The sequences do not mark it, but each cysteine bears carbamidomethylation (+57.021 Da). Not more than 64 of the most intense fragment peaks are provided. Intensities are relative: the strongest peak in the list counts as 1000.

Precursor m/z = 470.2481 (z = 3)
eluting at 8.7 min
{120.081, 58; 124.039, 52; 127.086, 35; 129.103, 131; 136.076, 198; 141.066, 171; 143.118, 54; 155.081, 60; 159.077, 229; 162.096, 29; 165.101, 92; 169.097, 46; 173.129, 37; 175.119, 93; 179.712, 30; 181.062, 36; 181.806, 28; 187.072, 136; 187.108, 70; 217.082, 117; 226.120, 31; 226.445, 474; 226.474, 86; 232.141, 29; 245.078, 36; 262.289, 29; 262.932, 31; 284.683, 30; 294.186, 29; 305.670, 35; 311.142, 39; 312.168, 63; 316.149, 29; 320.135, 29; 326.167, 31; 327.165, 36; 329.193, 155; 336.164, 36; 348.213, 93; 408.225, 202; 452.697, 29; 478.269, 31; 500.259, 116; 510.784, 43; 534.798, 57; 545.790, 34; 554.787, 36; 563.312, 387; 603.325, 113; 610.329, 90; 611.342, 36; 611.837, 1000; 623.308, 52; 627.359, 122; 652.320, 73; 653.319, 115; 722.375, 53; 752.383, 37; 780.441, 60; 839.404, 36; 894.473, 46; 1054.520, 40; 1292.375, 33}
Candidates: {"GEPGLRGEIGNPGR": "98%"}
Theoretical neutral mass: 1407.7219 Da | Intensity explained: 49% | Taxon: Homo sapiens | Order not shown by the fragments: G1-E2, L5-R6, G7-I9, G10-N11
Interpreted peaks: 127.09: internal PG-28, 155.08: internal PG, 159.08: a2, 165.10: y3^2, 175.12: y1, 187.07: b2, 232.14: y2, 305.67: b6^2, 312.17: y3-17, 329.19: y3, 408.23: y12^3, 500.26: y5, 534.80: y10^2, 563.31: y11^2, 603.33: y12-17^2, 610.33: b6, 611.84: y12^2

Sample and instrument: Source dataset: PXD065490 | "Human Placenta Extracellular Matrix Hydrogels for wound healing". Origin (species): Homo sapiens. Experimental condition: material: decellularized placental extracellular matrix. The digestion used trypsin. For these measurements the instrument was Orbitrap Exploris 480.